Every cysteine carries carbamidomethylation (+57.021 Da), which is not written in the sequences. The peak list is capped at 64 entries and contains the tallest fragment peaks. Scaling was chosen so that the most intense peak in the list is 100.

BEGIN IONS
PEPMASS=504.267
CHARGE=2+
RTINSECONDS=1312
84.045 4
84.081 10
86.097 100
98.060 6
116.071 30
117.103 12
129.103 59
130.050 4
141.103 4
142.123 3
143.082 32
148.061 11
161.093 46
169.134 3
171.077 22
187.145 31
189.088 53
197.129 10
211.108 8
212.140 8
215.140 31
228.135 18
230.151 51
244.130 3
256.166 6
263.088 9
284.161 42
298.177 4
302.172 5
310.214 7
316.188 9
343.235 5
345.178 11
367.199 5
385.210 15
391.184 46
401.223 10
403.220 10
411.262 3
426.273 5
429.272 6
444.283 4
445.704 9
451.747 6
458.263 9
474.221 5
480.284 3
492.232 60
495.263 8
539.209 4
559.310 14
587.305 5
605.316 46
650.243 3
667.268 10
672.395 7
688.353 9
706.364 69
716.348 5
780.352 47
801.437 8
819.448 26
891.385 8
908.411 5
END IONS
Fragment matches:
148.061	y1
263.088	y2
391.184	y3
492.232	y4
605.316	y5
706.364	y6
819.448	y7
189.088	b2
302.172	b3
403.220	b4
130.050	y1-H2O
474.221	y4-H2O
587.305	y5-H2O
688.353	y6-H2O
801.437	y7-H2O
401.223	y7-H2O++
451.747	y8-H2O++
171.077	b2-H2O
284.161	b3-H2O
385.210	b4-H2O
161.093	a2
495.263	parent-H2O++
187.145	int. TL-CO
197.129	int. TL-H2O
212.140	int. TK-H2O
215.140	int. TL
230.151	int. TK
244.130	int. KD
298.177	int. TLT-H2O
316.188	int. TLT
343.235	int. LTK
345.178	int. TKD
429.272	int. TLTL
444.283	int. TLTK
458.263	int. LTKD
84.045	immonium E-H2O
84.081	immonium K-NH3
86.097	immonium L/I
Plausible peptides: {"STLTLTKDE": "very strong, 99%"}
Mods: none; Calculated mass: 1006.5183 Da; Intensity explained: 72%; Observed mass: 1006.519 Da; Residues the ladder does not order: S1-T2

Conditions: Material from Homo sapiens was analysed. Sample conditions: material: cell lysate affinity pull-down; extract: anti-HA pull-down. Proteins were cut into peptides with Glu-C. Which instrument and fragmentation? Orbitrap Fusion Lumos and HCD.